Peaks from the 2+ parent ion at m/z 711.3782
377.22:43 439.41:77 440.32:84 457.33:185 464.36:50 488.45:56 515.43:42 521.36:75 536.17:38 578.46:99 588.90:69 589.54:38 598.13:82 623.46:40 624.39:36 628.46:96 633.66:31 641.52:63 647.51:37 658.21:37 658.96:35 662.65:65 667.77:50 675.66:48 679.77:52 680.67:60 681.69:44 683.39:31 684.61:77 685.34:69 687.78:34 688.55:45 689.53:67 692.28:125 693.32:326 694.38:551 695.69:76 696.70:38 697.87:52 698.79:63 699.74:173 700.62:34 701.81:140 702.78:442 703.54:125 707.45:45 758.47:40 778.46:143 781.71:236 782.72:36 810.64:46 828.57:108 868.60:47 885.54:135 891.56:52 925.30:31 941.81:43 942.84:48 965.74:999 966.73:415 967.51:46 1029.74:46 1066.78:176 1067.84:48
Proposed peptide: LNQTPSPPVAAGGGR, high, 99%
Elemental formula: C60H100N20O20
Monoisotopic mass: 1420.7423 Da
Precursor error: -0.3 ppm
Explained intensity: 45%
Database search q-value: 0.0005
Explained peaks:
m/z 439.41: b4-H2O
m/z 440.32: b4-NH3
m/z 457.33: b4
m/z 488.45: y6
m/z 598.13: y13 2+
m/z 623.46: b6-H2O
m/z 641.52: b6
m/z 684.61: y8
m/z 702.78: precursor-H2O 2+
m/z 781.71: y9
m/z 782.72: y9 13C
m/z 868.60: y10
m/z 965.74: y11
m/z 966.73: y11 13C
m/z 1066.78: y12
m/z 1067.84: y12 13C

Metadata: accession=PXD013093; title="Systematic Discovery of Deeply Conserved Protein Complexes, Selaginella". The specimen is from Selaginella moellendorffii. Conditions of this sample: run type: fraction series; material: green tissue; extract: native protein extract, size exclusion chromatography; fraction: SEC fraction 23. The digesting enzyme was trypsin. Instrument for these spectra: Orbitrap Fusion Lumos. The fragment scans are low resolution (about ±0.5 m/z).